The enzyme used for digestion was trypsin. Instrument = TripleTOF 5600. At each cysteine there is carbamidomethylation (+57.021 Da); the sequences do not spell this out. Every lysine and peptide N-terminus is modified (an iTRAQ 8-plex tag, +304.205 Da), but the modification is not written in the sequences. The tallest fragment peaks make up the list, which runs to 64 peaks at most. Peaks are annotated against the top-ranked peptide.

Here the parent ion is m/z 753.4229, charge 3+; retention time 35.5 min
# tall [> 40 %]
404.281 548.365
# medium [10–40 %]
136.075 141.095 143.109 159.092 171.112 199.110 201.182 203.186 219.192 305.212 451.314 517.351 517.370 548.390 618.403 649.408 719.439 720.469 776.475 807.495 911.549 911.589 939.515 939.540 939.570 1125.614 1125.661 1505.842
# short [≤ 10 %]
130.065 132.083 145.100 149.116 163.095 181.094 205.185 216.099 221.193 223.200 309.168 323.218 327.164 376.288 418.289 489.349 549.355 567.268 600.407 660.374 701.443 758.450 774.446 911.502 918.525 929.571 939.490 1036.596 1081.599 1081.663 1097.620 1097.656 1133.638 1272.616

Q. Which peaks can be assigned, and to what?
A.
136.075: imm(Y)
159.092: imm(W)
216.099: QS internal
305.212: tag ion
327.164: PTQ internal
376.288: a1
404.281: b1
451.314: y1
517.370: b2
548.365: y2
600.407: b3-H2O
618.403: b3
649.408: y3
660.374: y9++
701.443: b4-H2O
720.469: y4
776.475: b5
807.495: y5
911.549: a6
918.525: y6-NH3
939.540: b6
1036.596: y7
1097.620: a7
1125.614: b7
1133.638: y8

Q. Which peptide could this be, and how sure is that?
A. VLTTGYWPTQSATPK, very strong, 99%

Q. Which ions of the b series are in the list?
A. b1, b2, b3, b5, b6 and b7.

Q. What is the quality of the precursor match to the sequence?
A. Calculated m/z: 753.4262; error: -4.4 ppm.